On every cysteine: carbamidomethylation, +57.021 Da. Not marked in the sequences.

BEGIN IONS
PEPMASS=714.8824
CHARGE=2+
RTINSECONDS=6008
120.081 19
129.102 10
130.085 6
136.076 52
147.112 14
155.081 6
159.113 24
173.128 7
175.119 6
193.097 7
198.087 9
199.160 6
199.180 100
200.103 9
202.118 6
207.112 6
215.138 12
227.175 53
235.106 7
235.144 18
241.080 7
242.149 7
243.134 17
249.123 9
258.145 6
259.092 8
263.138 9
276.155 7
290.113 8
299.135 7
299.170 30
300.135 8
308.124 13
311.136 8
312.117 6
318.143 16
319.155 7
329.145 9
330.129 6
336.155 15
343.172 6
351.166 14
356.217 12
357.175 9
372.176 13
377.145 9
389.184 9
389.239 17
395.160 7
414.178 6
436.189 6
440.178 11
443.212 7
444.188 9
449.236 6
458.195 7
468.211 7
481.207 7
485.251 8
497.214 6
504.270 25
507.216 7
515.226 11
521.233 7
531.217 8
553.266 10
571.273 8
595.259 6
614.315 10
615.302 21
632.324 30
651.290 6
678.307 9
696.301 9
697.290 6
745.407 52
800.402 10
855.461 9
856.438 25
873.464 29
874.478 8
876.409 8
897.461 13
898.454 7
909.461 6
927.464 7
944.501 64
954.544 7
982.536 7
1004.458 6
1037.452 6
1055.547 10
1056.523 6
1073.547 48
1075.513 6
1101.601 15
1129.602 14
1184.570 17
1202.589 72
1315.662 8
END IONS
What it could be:
1. LLEEAQLQDLEK: 99%
Modifications: none | Molecular formula: C62H105N15O23 | Calculated mass: 1427.7508 Da | Error: -0.4 ppm | Intensity explained: 55% | Cleavages seen: 11 of 11 | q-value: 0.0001 | Neutral mass: 1427.750 Da | Order not fixed by the main ion series: none
Fragment matches: 147.112 = y1 +K, 276.155 = y2 +E, 389.239 = y3 +L, 504.270 = y4 +D, 632.324 = y5 +Q, 745.407 = y6 +L, 873.464 = y7 +Q, 944.501 = y8 +A, 1073.547 = y9 +E, 1202.589 = y10 +E, 1315.662 = y11 +L, 227.175 = b2 +LL, 356.217 = b3 +E, 129.102 = y1-H2O, 130.085 = y1-NH3, 258.145 = y2-H2O, 614.315 = y5-H2O, 615.302 = y5-NH3, 855.461 = y7-H2O, 856.438 = y7-NH3, 1055.547 = y9-H2O, 1056.523 = y9-NH3, 1184.570 = y10-H2O, 199.180 = a2, 200.103 = int AQ, 215.138 = int LE-CO, 241.080 = int EE-H2O, 242.149 = int QL, 243.134 = int LE, 259.092 = int EE, 311.136 = int EAQ-H2O, 312.117 = int EEA-H2O, 329.145 = int EAQ, 330.129 = int EEA, 357.175 = int LQD, 372.176 = int LEE, 443.212 = int LEEA

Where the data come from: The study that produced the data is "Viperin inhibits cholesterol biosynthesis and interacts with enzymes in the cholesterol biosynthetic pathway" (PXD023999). Sample from Homo sapiens. Protease used: trypsin. Mass spectrometer Orbitrap Fusion, fragmentation HCD.